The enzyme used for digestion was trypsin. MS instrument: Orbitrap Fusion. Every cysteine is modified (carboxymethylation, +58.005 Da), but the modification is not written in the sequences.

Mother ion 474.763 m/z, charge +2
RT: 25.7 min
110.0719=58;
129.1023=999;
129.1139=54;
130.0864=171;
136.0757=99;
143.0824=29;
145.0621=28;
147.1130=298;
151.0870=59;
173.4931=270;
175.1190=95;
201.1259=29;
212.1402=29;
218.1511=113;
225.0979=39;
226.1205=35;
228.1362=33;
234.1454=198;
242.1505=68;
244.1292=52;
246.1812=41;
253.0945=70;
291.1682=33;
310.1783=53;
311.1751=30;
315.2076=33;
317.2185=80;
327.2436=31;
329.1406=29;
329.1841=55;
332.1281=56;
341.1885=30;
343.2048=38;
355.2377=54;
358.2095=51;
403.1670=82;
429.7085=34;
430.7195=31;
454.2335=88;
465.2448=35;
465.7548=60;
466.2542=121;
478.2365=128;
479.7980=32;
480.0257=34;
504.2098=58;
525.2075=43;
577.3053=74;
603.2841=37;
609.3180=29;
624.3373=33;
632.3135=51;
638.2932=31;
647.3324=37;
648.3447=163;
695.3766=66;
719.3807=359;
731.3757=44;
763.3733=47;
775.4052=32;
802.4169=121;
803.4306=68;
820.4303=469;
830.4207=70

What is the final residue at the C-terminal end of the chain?
K, that is, lysine.

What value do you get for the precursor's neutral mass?
In daltons, 947.511, from (m/z − 1.00728) × 2.

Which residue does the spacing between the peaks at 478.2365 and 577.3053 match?
They sit 99.0688 apart, and that matches valine (V) (residue mass 99.0684).

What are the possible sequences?
KTAAVCVAK
Certainty: 99%

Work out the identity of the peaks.
129.1023  y1-H2O
130.0864  y1-NH3
147.1130  y1
201.1259  y2-NH3
212.1402  b2-H2O
218.1511  y2
226.1205  int TAA-H2O
242.1505  int AAV
244.1292  int TAA
317.2185  y3
332.1281  int AVC
403.1670  int AAVC
465.7548  parent-H2O++
466.2542  parent-NH3++
478.2365  y4
577.3053  y5
632.3135  b6
648.3447  y6
719.3807  y7
731.3757  b7
802.4169  b8
820.4303  y8
Apparently also in the isolation window: DHASNIYK/2 at m/z 474.23, with b2 253.0945, y2 310.1783, b5 525.2075, y5 624.3373, b6 638.2932, y6 695.3766